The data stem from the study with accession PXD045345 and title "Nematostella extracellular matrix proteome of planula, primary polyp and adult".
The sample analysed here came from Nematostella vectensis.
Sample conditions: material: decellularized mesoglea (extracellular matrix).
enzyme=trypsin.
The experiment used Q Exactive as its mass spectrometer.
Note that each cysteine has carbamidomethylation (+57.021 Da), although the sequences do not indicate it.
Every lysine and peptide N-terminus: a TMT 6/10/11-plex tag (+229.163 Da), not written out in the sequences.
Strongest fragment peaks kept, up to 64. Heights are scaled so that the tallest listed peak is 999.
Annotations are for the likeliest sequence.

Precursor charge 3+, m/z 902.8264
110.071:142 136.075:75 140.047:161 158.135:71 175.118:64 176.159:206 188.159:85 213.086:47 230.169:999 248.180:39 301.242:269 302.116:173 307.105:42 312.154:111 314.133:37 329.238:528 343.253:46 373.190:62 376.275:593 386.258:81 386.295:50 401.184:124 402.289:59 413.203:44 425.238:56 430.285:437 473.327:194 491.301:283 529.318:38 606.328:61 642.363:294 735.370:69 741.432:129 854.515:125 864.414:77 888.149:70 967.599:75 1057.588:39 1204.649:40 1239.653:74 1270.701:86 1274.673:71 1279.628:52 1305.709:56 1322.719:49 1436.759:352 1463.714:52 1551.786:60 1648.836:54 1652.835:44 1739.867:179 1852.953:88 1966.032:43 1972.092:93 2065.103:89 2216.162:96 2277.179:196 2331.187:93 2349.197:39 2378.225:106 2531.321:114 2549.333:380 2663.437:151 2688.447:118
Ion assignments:
whole tag: 230.169
y_1: 376.275
b_1: 329.238
b_2: 430.285
y_8: 1436.759
b_4: 642.363
y_2: 491.301
a_1: 301.242
y_16: 2277.179
y_11: 1739.867
b_5: 741.432
b_6: 854.515
int. PDV: 312.154
y_17: 2378.225
b_16: 2216.162
b_14: 1972.092
b_17: 2331.187
y_14: 2065.103
y_12: 1852.953
b_10: 1270.701
y_5: 864.414
b_7: 967.599
y_4: 735.370
y_3: 606.328
y_9: 1551.786
a_2: 402.289
int. PDVL: 425.238
y_7: 1322.719
int. PD: 213.086
int. TPDV: 413.203
y_10: 1652.835
y_13: 1966.032
y_6-NH3: 1204.649
int. TPD: 314.133
Top hit: VTPDVLLSTDNTKEEDDK - very strong
Formula: C108[13C]12H199N24[15N]3O42 | Precursor mass error: -0.2 ppm | Matched intensity: 67% | Cleavages seen: 15 of 17 | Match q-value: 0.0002 | Source protein: O-phosphoseryl-tRNA(Sec) selenium transferase (NEMVEDRAFT_v1g193980, A7SVD0) | Location: 471-488